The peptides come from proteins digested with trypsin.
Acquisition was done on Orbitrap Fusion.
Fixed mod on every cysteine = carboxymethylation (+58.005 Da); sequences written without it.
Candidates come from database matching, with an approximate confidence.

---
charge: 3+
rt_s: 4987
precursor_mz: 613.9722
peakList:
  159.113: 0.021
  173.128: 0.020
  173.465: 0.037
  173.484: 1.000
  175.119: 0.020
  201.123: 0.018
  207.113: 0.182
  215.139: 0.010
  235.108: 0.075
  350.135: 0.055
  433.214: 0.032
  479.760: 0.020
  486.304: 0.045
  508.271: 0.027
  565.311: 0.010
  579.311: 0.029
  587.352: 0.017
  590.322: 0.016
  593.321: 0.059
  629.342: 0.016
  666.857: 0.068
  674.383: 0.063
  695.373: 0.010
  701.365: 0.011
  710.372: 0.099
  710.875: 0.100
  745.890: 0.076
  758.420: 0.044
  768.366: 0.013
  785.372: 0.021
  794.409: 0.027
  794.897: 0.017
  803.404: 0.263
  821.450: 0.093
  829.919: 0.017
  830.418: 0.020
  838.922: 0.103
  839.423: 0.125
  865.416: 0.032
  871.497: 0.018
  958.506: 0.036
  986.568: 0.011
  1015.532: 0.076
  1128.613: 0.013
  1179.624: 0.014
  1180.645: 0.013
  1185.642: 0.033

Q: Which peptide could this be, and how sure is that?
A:
  YADASFGLGHFSTPLTR [confident]

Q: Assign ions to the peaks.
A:
mz,ion
803.404,y15^2
207.113,a2
839.423,y16^2 13C
838.922,y16^2
710.875,y13^2 13C
710.372,y13^2
821.450,y7
1015.532,y9
745.890,y14^2
235.108,b2
666.857,y12^2
674.383,y6
593.321,y11^2
350.135,b3
486.304,y4
958.506,y8
1185.642,y11
508.271,y9^2
794.409,y15-18^2
175.119,y1
479.760,y8^2
830.418,y16-17^2
587.352,y5
794.897,y15-17^2
829.919,y16-18^2
1128.613,y10
701.365,y13-18^2
215.139,int LT

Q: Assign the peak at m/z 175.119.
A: The signal at m/z 175.119 is annotated y1: the last residue (R), charge 1+.

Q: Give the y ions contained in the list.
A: y1, y4, y5, y6, y7, y8, y9, y10, y11, y12, y13, y14, y15 and y16.

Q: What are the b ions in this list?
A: b2 and b3.